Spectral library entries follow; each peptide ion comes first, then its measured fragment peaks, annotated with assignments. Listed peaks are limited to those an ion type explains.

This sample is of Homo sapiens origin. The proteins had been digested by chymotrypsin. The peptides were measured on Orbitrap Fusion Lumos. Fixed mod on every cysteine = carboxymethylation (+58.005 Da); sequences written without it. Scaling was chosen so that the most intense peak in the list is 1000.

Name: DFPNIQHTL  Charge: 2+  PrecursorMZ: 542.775
120.081 <396> (imm F)
212.102 <184> (internal-PN)
233.149 <89> (y2)
235.107 <1000> (a2)
263.102 <100> (b2)
325.188 <65> (internal-PNI)
352.198 <56> (y3-H2O)
370.208 <162> (y3)
402.722 <301> (y7-H2O^2)
403.212 <179> (y7-NH3^2)
411.726 <858> (y7^2)
453.243 <72> (internal-PNIQ)
480.253 <99> (y4-H2O)
481.240 <48> (y4-NH3)
498.264 <74> (y4)
590.303 <149> (internal-PNIQH)
593.336 <49> (y5-H2O)
611.351 <130> (y5)
691.352 <53> (internal-PNIQHT)
707.382 <68> (y6-H2O)
725.391 <209> (y6)
804.434 <115> (y7-H2O)
805.422 <47> (y7-NH3)
822.445 <581> (y7)
Estimated probability: 0.99

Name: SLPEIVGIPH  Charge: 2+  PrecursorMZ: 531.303
102.054 <162> (imm E)
110.071 <158> (imm H)
156.076 <147> (y1)
173.128 <983> (a2)
183.112 <184> (b2-H2O)
201.122 <367> (b2)
235.118 <190> (y2-H2O)
253.129 <953> (y2)
340.185 <205> (internal-LPE)
423.236 <149> (y4)
431.244 <1000> (y8^2)
522.302 <306> (y5)
609.356 <232> (internal-PEIVGI)
635.380 <257> (y6)
861.482 <217> (y8)
Estimated probability: 0.99

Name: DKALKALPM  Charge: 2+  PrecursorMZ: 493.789
157.133 <66> (internal-AL-CO)
185.128 <39> (internal-AL)
226.118 <190> (b2-H2O)
244.129 <108> (b2)
247.111 <1000> (y2)
287.171 <22> (a3)
297.154 <45> (b3-H2O)
313.223 <53> (internal-KAL)
315.167 <61> (b3)
360.193 <26> (y3)
384.260 <70> (internal-ALKA)
419.261 <61> (b8^2)
426.309 <48> (internal-LKAL)
427.761 <25> (y8-NH3^2)
428.251 <75> (b4)
436.275 <111> (y8^2)
484.785 <59> (p-H2O^2)
485.277 <72> (p-NH3^2)
556.345 <51> (b5)
559.326 <63> (y5)
609.370 <33> (b6-H2O)
627.378 <48> (b6)
672.410 <109> (y6)
722.458 <63> (b7-H2O)
723.445 <35> (b7-NH3)
740.465 <442> (b7)
743.447 <258> (y7)
Estimated probability: 0.99